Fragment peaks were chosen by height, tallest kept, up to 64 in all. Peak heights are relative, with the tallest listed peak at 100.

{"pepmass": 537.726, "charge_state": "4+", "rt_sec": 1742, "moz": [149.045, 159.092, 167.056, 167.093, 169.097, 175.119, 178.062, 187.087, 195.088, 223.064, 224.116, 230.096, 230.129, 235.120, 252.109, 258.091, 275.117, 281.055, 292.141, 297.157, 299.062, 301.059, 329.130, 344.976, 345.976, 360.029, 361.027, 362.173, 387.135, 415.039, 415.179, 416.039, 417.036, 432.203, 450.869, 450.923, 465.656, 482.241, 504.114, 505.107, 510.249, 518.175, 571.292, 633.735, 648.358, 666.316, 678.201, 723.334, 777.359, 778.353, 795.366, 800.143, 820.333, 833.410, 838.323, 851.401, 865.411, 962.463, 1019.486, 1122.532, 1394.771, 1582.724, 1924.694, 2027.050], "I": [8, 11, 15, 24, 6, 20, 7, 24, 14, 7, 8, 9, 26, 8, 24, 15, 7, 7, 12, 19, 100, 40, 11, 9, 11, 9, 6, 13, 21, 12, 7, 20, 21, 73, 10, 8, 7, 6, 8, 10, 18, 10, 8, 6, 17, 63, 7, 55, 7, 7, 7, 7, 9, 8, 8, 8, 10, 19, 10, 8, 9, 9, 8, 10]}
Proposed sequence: AWGHPC[Carbamidomethyl]EMC[Carbamidomethyl]PAQPH[Carbamidomethyl]PC[Carbamidomethyl]R, very weak
Precursor neutral mass: 2146.875 Da
Marked peaks:
| m/z | ion |
|---|---|
| 175.12 | y1 |
| 432.20 | y3 |
| 723.33 | y5 |
| 362.17 | y5++ |
| 851.40 | y6 |
| 1019.49 | y8 |
| 510.25 | y8++ |
| 838.32 | b7 |
| 415.18 | y3-NH3 |
| 820.33 | b7-H2O |
| 230.13 | a2 |
| 292.14 | internal GHP |
| 297.16 | internal PAQ |
| 329.13 | internal C[Carbamidomethyl]PA |
| 387.14 | internal PC[Carbamidomethyl]E |
| 518.18 | internal PC[Carbamidomethyl]EM |
| 678.20 | internal PC[Carbamidomethyl]EMC[Carbamidomethyl] |
| 159.09 | imm(W) |

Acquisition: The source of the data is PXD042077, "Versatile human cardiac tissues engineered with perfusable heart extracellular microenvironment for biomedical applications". Sample source (organism): Sus scrofa domesticus. Porcine hearts decellularized and processed to ECM hydrogel; bottom-up proteomics digestion; LC-MS/MS on Q Exactive HF. Recorded for this sample: material: decellularized heart extracellular matrix hydrogel. Enzymatic digestion was performed using trypsin. Spectra were acquired by HCD fragmentation; the instrument was Q Exactive HF.